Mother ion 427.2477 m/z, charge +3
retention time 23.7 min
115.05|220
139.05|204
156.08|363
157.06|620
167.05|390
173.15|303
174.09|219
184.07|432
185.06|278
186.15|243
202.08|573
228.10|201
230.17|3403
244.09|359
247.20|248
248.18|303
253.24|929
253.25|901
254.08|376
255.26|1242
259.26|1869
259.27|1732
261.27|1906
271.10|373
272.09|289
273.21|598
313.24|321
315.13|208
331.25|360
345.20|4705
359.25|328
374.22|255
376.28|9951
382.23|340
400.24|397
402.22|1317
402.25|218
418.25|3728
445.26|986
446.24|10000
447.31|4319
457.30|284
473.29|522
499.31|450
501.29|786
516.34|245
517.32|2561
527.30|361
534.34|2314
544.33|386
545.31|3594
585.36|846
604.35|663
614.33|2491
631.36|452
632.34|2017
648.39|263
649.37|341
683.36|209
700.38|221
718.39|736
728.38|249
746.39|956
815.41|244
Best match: [+229.1629]-DTVSNSAK[+229.1629]
P(correct): 99%
Modified residues: a TMT 6/10/11-plex tag on the N-terminus and a TMT 6/10/11-plex tag on K8 | Elemental formula: C48[13C]8H96N12[15N]2O19 | Mass error: +2.1 ppm | Intensity explained: 71% | Cleavages seen: 7 of 7 | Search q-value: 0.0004 | Source protein: Seed biotin-containing protein SBP65 (KIW84_057599, A0A9D4X1H4) | Protein's organism: Pisum sativum | Measured neutral mass: 1278.721 Da | Order taken from the database: none
Matched peaks: int(SN-CO) at 174.09, int(SN-H2O) at 184.07, int(SN) at 202.08, whole tag at 230.17, b1 at 345.20, y1-NH3 at 359.25, y1 at 376.28, a2 at 418.25, b2 at 446.24, y2 at 447.31, y3-H2O at 516.34, a3 at 517.32, b3-H2O at 527.30, y3 at 534.34, b3 at 545.31, a4 at 604.35, b4-H2O at 614.33, y4-NH3 at 631.36, b4 at 632.34, y4 at 648.39, y5-NH3 at 718.39, b5-H2O at 728.38, b5 at 746.39, b6-H2O at 815.41

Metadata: Biological source: Lathyrus oleraceus subsp. oleraceus. Digestion was done with trypsin. Acquisition was done on Q Exactive.